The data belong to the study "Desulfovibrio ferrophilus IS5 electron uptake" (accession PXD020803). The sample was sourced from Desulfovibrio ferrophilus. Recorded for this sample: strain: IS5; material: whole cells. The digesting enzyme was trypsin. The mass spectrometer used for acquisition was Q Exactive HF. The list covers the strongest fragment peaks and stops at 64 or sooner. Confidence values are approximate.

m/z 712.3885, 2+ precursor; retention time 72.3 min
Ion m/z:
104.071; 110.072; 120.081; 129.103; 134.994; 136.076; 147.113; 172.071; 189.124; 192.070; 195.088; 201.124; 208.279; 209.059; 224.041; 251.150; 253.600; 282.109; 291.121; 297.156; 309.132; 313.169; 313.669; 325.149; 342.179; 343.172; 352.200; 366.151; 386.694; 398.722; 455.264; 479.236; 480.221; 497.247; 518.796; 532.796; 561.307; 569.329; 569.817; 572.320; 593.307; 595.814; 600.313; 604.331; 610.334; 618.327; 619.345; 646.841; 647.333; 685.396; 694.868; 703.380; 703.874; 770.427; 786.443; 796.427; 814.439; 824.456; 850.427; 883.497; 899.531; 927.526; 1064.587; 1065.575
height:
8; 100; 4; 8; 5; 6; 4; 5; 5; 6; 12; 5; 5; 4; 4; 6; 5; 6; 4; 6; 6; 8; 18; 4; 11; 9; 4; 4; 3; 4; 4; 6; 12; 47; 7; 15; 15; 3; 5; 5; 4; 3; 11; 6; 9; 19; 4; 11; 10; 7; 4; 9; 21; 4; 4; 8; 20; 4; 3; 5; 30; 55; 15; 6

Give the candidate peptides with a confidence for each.
ADRSGIITLHGNGL (prob. 99%)

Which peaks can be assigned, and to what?
* 110.072 = Imm-H
* 172.071 = internal-GN
* 189.124 = y2
* 195.088 = internal-HG
* 251.150 = internal-LH
* 309.132 = internal-HGN
* 342.179 = y4-H2O
* 343.172 = b3
* 352.200 = internal-TLH
* 366.151 = internal-HGNG
* 398.722 = b8-H2O^2+
* 455.264 = b9-H2O^2+
* 480.221 = y5-NH3
* 497.247 = y5
* 532.796 = b10^2+
* 561.307 = b11^2+
* 593.307 = y6-NH3
* 600.313 = b6
* 610.334 = y6
* 618.327 = b12^2+
* 619.345 = y12^2+
* 646.841 = b13^2+
* 703.380 = precursor-H2O^2+
* 703.874 = precursor-NH3^2+
* 786.443 = a8
* 796.427 = b8-H2O
* 814.439 = b8
* 824.456 = y8
* 899.531 = a9
* 927.526 = b9
* 1064.587 = b10

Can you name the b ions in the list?
b3, b6, b8, b9, b10, b11, b12 and b13.

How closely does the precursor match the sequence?
The error is +3.2 ppm, given a calculated m/z of 712.3862.

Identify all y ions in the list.
y2, y5, y6, y8 and y12.

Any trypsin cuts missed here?
The number of missed sites is 1: after R3.